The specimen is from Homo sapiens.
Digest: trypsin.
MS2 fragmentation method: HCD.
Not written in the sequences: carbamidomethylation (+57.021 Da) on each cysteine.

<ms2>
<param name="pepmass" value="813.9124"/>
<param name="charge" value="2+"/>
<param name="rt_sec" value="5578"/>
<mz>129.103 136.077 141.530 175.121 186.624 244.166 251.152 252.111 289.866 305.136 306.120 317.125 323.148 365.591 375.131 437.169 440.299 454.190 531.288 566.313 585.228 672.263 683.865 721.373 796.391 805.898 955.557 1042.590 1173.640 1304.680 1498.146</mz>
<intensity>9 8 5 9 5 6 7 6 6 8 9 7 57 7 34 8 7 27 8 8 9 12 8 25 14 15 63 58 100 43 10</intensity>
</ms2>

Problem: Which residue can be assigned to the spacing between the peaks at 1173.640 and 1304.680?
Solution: The gap equals 131.040 and corresponds to methionine (M), which has a residue mass of 131.040.

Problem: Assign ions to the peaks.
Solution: y1 +R = 175.121, y4 +QID = 531.288, y8 = 955.557, y9 +S = 1042.590, y10 +M = 1173.640, y11 +M = 1304.680, y12++ +H = 721.373, b3 +ANH = 323.148, b4 +M = 454.190, b5 +M = 585.228, b6 +S = 672.263, b3-H2O = 305.136, b3-NH3 = 306.120, b4-NH3 = 437.169, int(NH) = 252.111

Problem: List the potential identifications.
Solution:
1. ANHMMSPTLIQIDR (0.99)

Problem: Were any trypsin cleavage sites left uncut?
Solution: Zero.

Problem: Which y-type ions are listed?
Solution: y1, y4, y8, y9, y10, y11 and y12.

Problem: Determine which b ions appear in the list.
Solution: b3, b4, b5 and b6.

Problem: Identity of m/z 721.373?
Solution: At m/z 721.373 the ion is y12++, which denotes the last 12 residues (HMMSPTLIQIDR), charge 2+.